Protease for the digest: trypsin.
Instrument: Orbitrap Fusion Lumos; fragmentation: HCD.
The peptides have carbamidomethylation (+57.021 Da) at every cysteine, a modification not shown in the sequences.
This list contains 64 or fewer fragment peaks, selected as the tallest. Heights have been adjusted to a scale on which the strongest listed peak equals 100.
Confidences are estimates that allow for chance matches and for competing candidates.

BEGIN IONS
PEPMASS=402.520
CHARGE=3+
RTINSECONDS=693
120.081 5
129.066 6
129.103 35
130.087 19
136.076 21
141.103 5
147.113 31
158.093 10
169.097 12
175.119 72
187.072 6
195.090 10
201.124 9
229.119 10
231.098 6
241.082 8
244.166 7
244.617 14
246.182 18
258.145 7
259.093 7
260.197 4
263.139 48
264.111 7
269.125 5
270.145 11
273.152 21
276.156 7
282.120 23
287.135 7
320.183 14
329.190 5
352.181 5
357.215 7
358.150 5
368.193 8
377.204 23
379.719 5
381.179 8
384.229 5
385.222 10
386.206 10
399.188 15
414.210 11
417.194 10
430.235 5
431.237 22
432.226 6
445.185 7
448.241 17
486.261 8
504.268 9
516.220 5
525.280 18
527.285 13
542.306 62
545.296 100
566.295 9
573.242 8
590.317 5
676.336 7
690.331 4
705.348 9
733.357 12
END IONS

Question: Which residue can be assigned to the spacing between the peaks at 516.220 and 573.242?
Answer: Subtraction gives 57.022, which matches the residue mass of glycine (G) (57.021).

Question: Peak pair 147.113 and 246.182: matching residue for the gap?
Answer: The gap equals 99.069 and corresponds to valine (V), which has a residue mass of 99.068.

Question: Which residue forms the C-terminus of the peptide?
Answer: Lysine (K)

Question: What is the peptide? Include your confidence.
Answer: SGHYAGEEEVK
Probability: 0.99

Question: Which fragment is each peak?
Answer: 129.103 (y1-H2O) | 130.087 (y1-NH3) | 136.076 (immonium Y) | 147.113 (y1) | 246.182 (y2) | 264.111 (b3-H2O) | 282.120 (b3) | 357.215 (y3-H2O) | 445.185 (b4) | 486.261 (y4-H2O) | 504.268 (y4) | 516.220 (b5) | 573.242 (b6) | 690.331 (y6)
Apparently also in the isolation window: AGMPATEK [z=2] - 129.066 (b2) | 276.156 (y2) | 377.204 (y3) | 448.241 (y4) | 545.296 (y5) | 676.336 (y6) | 733.357 (y7)